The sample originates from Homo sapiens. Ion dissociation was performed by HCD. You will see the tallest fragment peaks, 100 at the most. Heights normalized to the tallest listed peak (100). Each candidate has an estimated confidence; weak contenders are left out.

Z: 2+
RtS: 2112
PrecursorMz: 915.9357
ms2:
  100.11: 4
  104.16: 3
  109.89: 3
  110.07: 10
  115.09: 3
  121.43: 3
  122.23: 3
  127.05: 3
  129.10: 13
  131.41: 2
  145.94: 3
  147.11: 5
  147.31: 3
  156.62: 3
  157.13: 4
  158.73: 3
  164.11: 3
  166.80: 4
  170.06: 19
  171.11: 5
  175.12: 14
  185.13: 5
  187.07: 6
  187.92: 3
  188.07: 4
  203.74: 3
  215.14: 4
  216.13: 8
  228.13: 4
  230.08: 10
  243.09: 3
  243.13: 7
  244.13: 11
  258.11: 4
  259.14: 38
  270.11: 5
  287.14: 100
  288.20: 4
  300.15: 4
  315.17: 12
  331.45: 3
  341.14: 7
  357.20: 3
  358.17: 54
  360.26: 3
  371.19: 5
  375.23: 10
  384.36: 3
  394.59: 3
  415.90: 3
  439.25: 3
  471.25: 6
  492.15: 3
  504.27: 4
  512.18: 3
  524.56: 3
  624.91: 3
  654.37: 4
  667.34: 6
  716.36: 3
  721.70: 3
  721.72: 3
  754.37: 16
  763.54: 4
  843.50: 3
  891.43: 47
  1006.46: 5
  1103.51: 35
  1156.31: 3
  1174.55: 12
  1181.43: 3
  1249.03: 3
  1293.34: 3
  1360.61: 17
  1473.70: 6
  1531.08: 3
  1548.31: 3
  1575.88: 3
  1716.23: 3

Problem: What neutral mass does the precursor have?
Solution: The m/z less the proton mass (1.00728), all multiplied by 2, is 1829.857 Da.

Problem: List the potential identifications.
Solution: (+43.01)-SGVALGEAPDHSYESLR, 99%

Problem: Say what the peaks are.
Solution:
175.12,y1
288.20,y2
375.23,y3
667.34,y5
754.37,y6
891.43,y7
1006.46,y8
1103.51,y9
1174.55,y10
1360.61,y12
1473.70,y13
188.07,b2
287.14,b3
358.17,b4
471.25,b5
170.06,b2-H2O
259.14,a3
157.13,internal AL-CO
171.11,internal VA
185.13,internal AL
187.07,internal GE
228.13,internal GVA
258.11,internal GEA
300.15,internal LGE
371.19,internal ALGE
110.07,immonium H

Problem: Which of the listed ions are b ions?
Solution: b2, b3, b4 and b5.